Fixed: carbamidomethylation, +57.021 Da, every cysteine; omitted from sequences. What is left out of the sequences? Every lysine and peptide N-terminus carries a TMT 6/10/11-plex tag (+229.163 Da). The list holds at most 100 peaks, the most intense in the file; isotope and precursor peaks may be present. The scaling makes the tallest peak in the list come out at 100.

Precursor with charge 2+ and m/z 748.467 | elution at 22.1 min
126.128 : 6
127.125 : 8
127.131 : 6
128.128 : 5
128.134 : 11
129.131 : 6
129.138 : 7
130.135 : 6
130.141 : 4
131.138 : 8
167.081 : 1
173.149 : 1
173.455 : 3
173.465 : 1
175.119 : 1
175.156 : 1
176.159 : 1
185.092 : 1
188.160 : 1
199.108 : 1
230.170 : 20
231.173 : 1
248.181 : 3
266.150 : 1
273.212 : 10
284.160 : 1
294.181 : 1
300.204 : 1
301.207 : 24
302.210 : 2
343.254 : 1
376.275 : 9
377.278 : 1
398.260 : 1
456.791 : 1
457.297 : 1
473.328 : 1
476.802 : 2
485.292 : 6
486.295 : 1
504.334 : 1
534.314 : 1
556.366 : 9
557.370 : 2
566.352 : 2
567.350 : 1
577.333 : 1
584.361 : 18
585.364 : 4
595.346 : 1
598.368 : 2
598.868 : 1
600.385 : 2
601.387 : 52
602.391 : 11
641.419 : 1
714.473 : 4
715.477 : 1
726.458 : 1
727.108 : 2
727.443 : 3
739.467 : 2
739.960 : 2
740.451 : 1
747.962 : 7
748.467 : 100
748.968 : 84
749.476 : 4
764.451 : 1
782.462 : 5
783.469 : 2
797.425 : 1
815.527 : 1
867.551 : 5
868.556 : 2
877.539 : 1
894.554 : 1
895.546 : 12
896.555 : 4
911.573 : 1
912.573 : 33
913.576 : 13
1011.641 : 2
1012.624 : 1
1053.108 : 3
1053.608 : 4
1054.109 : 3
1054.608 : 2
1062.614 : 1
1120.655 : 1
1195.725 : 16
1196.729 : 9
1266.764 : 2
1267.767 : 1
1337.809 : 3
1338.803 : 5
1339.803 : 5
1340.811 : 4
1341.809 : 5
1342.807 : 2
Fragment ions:
376.275  y1 +K
504.334  y2 +Q
601.387  y3 +P
714.473  y4 +I
815.527  y5 +T
912.573  y6 +P
456.791  y6++
1011.641  y7 +V
1195.725  y9 +PS
598.368  y9++
301.207  b1 +A
398.260  b2 +P
485.292  b3 +S
584.361  b4 +V
782.462  b6 +PT
895.546  b7 +I
1120.655  b9 +PQ
894.554  y6-H2O
566.352  b4-H2O
764.451  b6-H2O
877.539  b7-H2O
273.212  a1
457.297  a3
556.366  a4
867.551  a7
739.467  prec-H2O++
739.960  prec-NH3++
748.467  prec++
167.081  int PS-H2O
185.092  int PS
199.108  int PT
266.150  int PSV-H2O
284.160  int PSV
595.346  int PSVPTI
230.170  intact tag
126.128  reporter ion
127.125  reporter ion
127.131  reporter ion
128.128  reporter ion
128.134  reporter ion
129.131  reporter ion
129.138  reporter ion
130.135  reporter ion
130.141  reporter ion
131.138  reporter ion
231.173  intact tag isotope
302.210  b1 isotope
377.278  y1 isotope
486.295  b3 isotope
557.370  a4 isotope
585.364  b4 isotope
598.868  y9++ isotope
602.391  y3 isotope
715.477  y4 isotope
748.968  prec++ isotope
749.476  prec++ 2nd isotope
783.469  b6 isotope
868.556  a7 isotope
896.555  b7 isotope
913.576  y6 isotope
1196.729  y9 isotope
Hits:
- APSVPTIPQK	0.99
Formula: C63[13C]8H120N14[15N]2O18
Calculated monoisotopic mass: 1494.9176 Da
Protein: Golgi-associated RAB2 interactor protein 5B (GARIN5B, Q8N5Q1)
Position in protein: 509-518

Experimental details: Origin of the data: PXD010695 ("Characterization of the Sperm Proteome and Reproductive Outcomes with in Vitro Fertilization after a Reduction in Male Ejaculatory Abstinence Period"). Organism of origin: Homo sapiens. Sample conditions: material: sperm from semen; clinical group: normal. The protease used was trypsin. Spectra were acquired by HCD fragmentation; the instrument was Orbitrap Fusion.